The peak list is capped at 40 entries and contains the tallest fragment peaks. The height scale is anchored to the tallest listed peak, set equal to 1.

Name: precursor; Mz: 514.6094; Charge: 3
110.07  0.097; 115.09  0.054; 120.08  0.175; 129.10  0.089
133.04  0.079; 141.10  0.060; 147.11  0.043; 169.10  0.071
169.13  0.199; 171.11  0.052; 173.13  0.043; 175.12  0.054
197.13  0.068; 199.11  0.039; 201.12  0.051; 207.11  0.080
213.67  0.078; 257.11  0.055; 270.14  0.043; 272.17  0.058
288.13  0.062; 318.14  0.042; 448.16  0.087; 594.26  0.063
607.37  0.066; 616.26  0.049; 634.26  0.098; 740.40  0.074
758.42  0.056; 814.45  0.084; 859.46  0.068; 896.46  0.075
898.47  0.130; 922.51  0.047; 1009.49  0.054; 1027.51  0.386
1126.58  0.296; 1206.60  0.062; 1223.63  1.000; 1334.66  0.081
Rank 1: LSNYIHPVC[Carbamidomethyl]LPTK (55%)
Neutral mass: 1540.806 Da
Labelled peaks:
immonium H: 110.07
y1-18: 129.10
immonium C(cam): 133.04
y1: 147.11
a2: 173.13
b2: 201.12
y7: 814.45

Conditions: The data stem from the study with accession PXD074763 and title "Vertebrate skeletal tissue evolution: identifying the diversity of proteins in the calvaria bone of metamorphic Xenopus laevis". The specimen is from Xenopus laevis. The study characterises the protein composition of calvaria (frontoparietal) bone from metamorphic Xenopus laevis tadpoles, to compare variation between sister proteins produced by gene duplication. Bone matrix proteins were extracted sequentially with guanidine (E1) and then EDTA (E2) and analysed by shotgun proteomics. The sample: material: calvaria bone (frontoparietal); time: stage NF60 (metamorphic tadpole). The protein sample was treated with trypsin for digestion. Spectra were acquired on Q Exactive HF-X. Charge deconvolution was applied to those fragments whose charge was readable.